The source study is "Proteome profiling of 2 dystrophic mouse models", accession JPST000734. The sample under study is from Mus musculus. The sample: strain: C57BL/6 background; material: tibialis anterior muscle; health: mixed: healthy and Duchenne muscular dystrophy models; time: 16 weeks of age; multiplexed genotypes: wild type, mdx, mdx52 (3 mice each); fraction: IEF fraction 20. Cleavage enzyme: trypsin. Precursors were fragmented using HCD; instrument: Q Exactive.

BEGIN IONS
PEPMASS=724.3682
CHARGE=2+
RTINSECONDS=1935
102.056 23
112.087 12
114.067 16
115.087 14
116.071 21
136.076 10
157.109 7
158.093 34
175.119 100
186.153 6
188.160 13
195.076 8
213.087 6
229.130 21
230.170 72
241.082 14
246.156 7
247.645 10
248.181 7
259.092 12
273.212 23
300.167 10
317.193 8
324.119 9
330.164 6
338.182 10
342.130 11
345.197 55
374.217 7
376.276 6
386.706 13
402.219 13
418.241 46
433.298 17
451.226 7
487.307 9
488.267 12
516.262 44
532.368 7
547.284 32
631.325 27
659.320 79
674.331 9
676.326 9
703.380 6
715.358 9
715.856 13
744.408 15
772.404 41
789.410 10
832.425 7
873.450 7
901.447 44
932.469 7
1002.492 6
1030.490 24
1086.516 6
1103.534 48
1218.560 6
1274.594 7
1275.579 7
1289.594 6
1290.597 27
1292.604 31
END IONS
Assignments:
| m/z | ion |
|---|---|
| 102.056 | E immonium |
| 112.087 | R-17 immonium |
| 157.109 | y1-18 |
| 158.093 | y1-17 |
| 175.119 | y1 |
| 229.130 | y2-17 |
| 230.170 | cleaved tag |
| 241.082 | internal-EE-18 |
| 246.156 | y2 |
| 259.092 | internal-EE |
| 300.167 | y3-17 |
| 317.193 | y3 |
| 345.197 | b1 |
| 402.219 | b2 |
| 418.241 | y4 |
| 488.267 | a3 |
| 516.262 | b3 |
| 547.284 | y5 |
| 631.325 | a4 |
| 659.320 | b4 |
| 676.326 | y6 |
| 715.358 | p-18^2 |
| 715.856 | p-17^2 |
| 744.408 | a5 |
| 772.404 | b5 |
| 789.410 | y7 |
| 873.450 | a6 |
| 901.447 | b6 |
| 932.469 | y8 |
| 1002.492 | a7 |
| 1030.490 | b7 |
| 1086.516 | y10-17 |
| 1103.534 | y10 |
Call: [+229.1629]-DGNE[+14.0157]LEETAAR [90%]
Mods: a TMT 6/10/11-plex tag on the N-terminus and methylation on E4 | Calculated mass: 1446.7153 Da | Share of listed intensity explained: 72% | Bonds covered: 10 of 10 | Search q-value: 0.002 | Taxon: Mus musculus | Order not fixed by the main ion series: none